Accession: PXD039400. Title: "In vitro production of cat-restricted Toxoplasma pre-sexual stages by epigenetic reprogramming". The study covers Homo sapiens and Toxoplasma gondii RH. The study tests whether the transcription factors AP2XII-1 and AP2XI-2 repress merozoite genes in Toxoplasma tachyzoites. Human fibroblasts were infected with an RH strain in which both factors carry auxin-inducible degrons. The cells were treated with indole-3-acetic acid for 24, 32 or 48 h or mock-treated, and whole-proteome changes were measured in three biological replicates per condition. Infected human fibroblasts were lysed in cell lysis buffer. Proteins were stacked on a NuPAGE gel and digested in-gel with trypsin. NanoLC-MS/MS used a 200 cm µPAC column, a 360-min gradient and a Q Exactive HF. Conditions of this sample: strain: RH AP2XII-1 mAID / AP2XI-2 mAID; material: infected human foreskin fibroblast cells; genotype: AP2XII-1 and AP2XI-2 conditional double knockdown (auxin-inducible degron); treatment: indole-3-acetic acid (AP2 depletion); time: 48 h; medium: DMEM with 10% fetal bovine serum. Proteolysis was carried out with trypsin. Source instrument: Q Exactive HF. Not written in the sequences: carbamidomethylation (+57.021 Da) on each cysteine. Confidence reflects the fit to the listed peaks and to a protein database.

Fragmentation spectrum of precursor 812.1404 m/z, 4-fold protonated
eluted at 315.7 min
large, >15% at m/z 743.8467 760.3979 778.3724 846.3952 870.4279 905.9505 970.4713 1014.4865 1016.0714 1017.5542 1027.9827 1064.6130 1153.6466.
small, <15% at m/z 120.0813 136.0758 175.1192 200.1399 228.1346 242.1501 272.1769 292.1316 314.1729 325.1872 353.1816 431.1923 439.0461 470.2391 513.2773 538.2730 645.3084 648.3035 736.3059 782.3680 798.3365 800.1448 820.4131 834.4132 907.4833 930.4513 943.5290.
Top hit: EAGIEFATATSIDEALAAMSLSEGADRHPER - possible, 60%
Observed mass: 3244.532 Da
Ion assignments: 120.0813 [Imm-F]; 175.1192 [y1]; 242.1501 [int AGI]; 314.1729 [int EAL]; 353.1816 [b4-H2O]; 538.2730 [y4]; 778.3724 [y14²⁺]; 870.4279 [y16²⁺]; 905.9505 [y17²⁺]; 970.4713 [y18²⁺]; 1027.9827 [y19²⁺]